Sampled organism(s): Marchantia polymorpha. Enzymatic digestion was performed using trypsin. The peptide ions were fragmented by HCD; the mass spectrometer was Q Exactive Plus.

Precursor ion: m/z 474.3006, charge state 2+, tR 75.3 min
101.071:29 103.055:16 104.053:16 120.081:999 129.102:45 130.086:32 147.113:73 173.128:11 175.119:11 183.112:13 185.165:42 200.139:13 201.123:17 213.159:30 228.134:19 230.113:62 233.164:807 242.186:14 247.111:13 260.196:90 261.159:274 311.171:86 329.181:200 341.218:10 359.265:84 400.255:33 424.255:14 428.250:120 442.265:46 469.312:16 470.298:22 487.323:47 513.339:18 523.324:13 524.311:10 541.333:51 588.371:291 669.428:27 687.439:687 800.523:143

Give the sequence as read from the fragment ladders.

For precursor m/z 474.3006 and charge 2+: neutral mass 946.587 Da.

Starting from water plus a proton (19.018), the y series reads from the C-terminus:
y1 147.113: +128.095 = K
y2 260.196: +113.083 = L/I
y3 359.265: +99.069 = V
y4 487.323: +128.058 = Q
y5 588.371: +101.048 = T
y6 687.439: +99.068 = V
y7 800.523: +113.084 = L/I
Final y -> MH+: 147.07 = F

FLVTQVLK, calculated mass 946.585 Da, is the peptide that was matched. Telling L from I takes more than these masses.

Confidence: 99%
Annotated peaks: imm Q at 101.071, imm F at 120.081, y1-H2O at 129.102, y1-NH3 at 130.086, y1 at 147.113, internal VT-CO at 173.128, internal VT-H2O at 183.112, internal LV-CO at 185.165, internal QV-CO at 200.139, internal VT at 201.123, internal LV at 213.159, internal QV at 228.134, internal TQ at 230.113, a2 at 233.164, y2-H2O at 242.186, y2 at 260.196, b2 at 261.159, internal VTQ-H2O at 311.171, internal VTQ at 329.181, internal QVL at 341.218, y3 at 359.265, internal VTQV at 428.250, internal LVTQ at 442.265, y4-H2O at 469.312, y4-NH3 at 470.298, y4 at 487.323, y5 at 588.371, y6-H2O at 669.428, y6 at 687.439, y7 at 800.523